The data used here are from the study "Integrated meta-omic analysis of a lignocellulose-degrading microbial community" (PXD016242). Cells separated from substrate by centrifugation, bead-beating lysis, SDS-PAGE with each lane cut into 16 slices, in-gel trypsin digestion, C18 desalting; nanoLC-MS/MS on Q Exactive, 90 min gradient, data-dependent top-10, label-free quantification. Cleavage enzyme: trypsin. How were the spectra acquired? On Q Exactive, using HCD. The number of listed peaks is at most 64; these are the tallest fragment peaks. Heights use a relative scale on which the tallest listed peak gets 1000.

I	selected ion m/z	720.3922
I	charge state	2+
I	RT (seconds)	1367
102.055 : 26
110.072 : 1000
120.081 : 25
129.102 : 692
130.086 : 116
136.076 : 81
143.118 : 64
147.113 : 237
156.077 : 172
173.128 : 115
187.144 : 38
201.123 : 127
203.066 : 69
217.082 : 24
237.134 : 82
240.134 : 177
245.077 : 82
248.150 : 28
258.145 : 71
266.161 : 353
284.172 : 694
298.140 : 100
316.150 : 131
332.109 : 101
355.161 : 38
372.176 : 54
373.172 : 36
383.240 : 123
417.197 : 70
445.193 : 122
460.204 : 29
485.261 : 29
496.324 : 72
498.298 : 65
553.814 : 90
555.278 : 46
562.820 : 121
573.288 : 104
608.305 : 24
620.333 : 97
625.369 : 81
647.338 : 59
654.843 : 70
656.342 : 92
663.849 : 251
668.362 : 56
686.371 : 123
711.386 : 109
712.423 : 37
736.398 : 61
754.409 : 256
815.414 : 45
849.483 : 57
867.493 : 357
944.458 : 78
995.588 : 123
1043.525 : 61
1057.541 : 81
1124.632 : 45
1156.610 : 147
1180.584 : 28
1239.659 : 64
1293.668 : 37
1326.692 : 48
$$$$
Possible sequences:
1) LSDKELELDHIK | 60%
2) LSDEKELLDHIK | 10%
3) LSDKEELLDHIK | 5%
These differ by one swap of neighbours.
Precursor neutral mass: 1438.770 Da
Peak labels (top candidate): {"147.11": "y1", "625.37": "y5", "754.41": "y6", "867.49": "y7", "1124.63": "y9", "562.82": "y9++", "1239.66": "y10", "620.33": "y10++", "1326.69": "y11", "663.85": "y11++", "201.12": "b2", "316.15": "b3", "573.29": "b5", "686.37": "b6", "815.41": "b7", "1043.53": "b9", "1180.58": "b10", "1293.67": "b11", "647.34": "b11++", "129.10": "y1-H2O", "130.09": "y1-NH3", "736.40": "y6-H2O", "849.48": "y7-H2O", "553.81": "y9-H2O++", "654.84": "y11-H2O++", "298.14": "b3-H2O", "555.28": "b5-H2O", "668.36": "b6-H2O", "173.13": "a2", "711.39": "precursor-H2O++", "203.07": "internal SD", "240.13": "internal KE-H2O", "258.15": "internal KE", "355.16": "internal DKE-H2O", "372.18": "internal ELE", "373.17": "internal DKE", "460.20": "internal SDKE", "485.26": "internal ELEL", "102.06": "E immonium", "110.07": "H immonium"}